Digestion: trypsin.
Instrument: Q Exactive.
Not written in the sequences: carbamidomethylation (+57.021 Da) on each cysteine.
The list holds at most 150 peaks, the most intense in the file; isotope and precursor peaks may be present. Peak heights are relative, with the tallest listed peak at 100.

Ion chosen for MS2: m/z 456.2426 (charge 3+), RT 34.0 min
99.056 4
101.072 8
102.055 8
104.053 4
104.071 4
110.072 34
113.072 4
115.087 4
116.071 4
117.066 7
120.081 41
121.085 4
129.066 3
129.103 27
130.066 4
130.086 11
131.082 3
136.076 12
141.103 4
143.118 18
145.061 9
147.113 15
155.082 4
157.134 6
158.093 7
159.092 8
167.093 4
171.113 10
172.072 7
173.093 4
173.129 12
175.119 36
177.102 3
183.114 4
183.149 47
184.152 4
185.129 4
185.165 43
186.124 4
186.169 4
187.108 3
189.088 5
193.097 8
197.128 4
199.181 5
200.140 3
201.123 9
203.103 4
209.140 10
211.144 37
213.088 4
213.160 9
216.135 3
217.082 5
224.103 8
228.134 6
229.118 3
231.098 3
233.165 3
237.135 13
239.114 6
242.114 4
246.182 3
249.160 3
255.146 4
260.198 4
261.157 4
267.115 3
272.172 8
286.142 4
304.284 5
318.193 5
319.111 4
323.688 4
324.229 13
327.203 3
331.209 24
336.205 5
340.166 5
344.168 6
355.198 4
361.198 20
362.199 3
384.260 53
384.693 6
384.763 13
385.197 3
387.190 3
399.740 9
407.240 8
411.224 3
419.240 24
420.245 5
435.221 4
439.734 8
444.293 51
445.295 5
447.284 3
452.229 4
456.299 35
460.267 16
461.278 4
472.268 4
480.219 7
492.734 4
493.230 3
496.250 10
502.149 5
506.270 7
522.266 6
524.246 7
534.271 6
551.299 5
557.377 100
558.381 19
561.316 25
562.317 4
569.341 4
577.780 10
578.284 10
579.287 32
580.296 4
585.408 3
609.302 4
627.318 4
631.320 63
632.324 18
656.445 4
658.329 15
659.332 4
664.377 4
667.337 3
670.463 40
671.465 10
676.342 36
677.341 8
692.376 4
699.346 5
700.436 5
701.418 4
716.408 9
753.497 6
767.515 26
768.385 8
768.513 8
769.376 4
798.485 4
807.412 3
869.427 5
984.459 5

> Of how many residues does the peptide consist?
Length: 12 residues.

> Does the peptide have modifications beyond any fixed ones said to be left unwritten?
No, nothing to report.

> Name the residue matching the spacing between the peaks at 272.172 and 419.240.
The gap comes to 147.068. The residue that fits is phenylalanine (F), residue mass 147.068.

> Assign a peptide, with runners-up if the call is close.
LVGLDTHPDFPR - very strong, 98%

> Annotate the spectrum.
immonium H	110.072
immonium F	120.081
immonium F M+1	121.085
y1-NH3	158.093
y1	175.119
a2	185.165
a2 M+1	186.169
b2	213.160
y2-NH3	255.146
y2	272.172
GLD internal	286.142
y6++	384.693
y6++ M+1	385.197
GLDT internal	387.190
y3	419.240
y3 M+1	420.245
y7++	435.221
y8++	492.734
y4	534.271
y10++	577.780
y10++ M+1	578.284
y11++	627.318
y5	631.320
y5 M+1	632.324
y6	768.385
y7	869.427
y8	984.459

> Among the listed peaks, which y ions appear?
y1, y2, y3, y4, y5, y6, y7, y8, y10 and y11.